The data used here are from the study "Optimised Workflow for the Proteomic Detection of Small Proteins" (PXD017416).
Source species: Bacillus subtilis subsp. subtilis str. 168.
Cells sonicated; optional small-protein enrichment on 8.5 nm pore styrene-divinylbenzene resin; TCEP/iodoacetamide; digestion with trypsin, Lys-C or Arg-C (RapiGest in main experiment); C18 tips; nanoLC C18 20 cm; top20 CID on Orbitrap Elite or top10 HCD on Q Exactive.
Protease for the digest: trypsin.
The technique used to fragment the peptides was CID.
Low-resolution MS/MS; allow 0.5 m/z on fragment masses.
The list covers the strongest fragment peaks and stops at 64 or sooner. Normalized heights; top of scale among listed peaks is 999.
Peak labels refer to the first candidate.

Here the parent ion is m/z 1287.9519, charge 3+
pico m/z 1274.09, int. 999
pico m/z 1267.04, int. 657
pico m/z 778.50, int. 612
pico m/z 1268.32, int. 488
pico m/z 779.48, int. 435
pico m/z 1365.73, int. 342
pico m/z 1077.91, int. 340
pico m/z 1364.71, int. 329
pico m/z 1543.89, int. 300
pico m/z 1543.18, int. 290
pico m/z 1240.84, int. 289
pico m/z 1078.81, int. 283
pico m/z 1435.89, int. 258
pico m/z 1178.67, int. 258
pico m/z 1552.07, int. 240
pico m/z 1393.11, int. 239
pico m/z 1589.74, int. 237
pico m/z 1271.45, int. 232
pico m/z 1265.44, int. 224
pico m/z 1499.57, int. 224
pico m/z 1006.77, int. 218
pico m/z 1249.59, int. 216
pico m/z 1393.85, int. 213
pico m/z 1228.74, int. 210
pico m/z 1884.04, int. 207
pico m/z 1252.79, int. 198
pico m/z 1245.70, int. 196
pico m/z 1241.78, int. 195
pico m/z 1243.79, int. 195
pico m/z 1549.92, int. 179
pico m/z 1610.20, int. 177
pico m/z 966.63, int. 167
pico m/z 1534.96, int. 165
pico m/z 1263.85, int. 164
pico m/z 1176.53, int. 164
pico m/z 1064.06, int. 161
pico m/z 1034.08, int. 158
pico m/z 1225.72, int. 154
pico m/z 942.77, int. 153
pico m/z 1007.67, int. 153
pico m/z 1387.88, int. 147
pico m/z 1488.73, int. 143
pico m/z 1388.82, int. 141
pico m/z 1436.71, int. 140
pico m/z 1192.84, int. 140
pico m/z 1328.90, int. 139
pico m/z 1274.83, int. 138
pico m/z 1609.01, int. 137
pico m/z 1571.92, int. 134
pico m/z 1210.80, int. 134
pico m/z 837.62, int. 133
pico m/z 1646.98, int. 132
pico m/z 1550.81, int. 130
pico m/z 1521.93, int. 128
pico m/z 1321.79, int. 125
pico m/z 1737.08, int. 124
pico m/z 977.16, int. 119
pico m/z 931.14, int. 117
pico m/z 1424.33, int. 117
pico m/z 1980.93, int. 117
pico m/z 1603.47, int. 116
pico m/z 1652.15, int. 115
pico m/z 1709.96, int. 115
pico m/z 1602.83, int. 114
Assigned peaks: 778.50: y7 | 1006.77: y9 | 1178.67: y11 | 1364.71: y13 | 1435.89: y14 | 1549.92: y15 | 1610.20: y30^2+ | 1609.01: b16 | 1064.06: b20^2+ | 1249.59: b24^2+ | 1393.11: b27^2+ | 1543.18: b30^2+ | 1240.84: b24-H2O^2+ | 1077.91: y20^2+ or y10 | 1007.67: y9 M+1 | 1365.73: y13 M+1 | 1436.71: y14 M+1 | 1550.81: y15 M+1
Likeliest peptide: EADGSIAALHSVNDLDVTK[Carbamyl]FADNAADTADIGFDAQLK (prob. 35%)